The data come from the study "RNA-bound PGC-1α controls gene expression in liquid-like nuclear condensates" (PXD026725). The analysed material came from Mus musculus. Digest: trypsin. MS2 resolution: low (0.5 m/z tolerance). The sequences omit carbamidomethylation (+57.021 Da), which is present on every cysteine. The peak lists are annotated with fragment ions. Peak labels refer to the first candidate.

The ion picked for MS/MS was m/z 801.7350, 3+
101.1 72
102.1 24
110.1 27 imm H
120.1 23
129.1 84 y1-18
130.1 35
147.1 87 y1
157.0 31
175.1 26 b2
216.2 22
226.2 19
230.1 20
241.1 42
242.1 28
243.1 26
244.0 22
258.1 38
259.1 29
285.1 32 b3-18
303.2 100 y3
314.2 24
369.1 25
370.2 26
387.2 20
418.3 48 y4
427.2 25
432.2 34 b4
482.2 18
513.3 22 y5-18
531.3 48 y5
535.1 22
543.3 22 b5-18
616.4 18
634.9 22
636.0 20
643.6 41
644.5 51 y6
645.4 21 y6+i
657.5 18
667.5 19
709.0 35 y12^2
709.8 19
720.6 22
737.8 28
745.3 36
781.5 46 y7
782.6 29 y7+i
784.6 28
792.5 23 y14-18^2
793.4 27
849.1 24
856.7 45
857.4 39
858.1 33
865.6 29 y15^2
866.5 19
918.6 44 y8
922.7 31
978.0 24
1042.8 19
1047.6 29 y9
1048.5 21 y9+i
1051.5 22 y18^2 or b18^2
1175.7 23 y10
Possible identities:
1. SSQEELQNALQQEHHIIDGVK, 0.99
Modified residues: none | Chemical formula: C101H163N31O37 | Mass error: +0.2 ppm | Intensity explained: 45% | Bonds covered: 13 of 20 | Species: Mus musculus | Precursor neutral mass: 2402.183 Da | Peptide ends: one end was not made by the enzyme